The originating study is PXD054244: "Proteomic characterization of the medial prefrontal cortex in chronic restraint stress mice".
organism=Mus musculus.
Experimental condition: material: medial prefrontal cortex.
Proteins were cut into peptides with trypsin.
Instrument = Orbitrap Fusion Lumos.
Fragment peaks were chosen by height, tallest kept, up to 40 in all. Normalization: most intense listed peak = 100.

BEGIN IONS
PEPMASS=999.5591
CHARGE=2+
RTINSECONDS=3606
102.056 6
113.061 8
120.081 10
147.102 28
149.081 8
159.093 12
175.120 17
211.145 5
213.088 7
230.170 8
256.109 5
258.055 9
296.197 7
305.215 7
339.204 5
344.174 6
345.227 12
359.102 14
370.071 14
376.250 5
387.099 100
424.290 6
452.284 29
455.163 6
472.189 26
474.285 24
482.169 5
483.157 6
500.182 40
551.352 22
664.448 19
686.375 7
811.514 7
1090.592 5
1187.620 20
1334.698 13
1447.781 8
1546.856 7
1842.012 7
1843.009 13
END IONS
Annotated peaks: 452.284 [b1], 474.285 [y3], 551.352 [b2], 1187.620 [y9], 664.448 [b3], 175.120 [y1], 1334.698 [y10], 159.093 [imm W], 120.081 [imm F], 1447.781 [y11], 811.514 [b4], 305.215 [tag ion], 686.375 [y5], 1546.856 [y12], 424.290 [a1], 344.174 [y2-NH3], 339.204 [int(PIQ)], 1090.592 [y8]
Matches:
- (+304.21)-FVIFPIQYPDIWR	90%
Molecular formula: C94[13C]7H145N19[15N]2O21; Monoisotopic mass: 1997.1099 Da; Matched intensity: 40%; Cleavages seen: 8 of 12; Residues whose order the peaks leave open: I6-Y8, P9-D10, I11-W12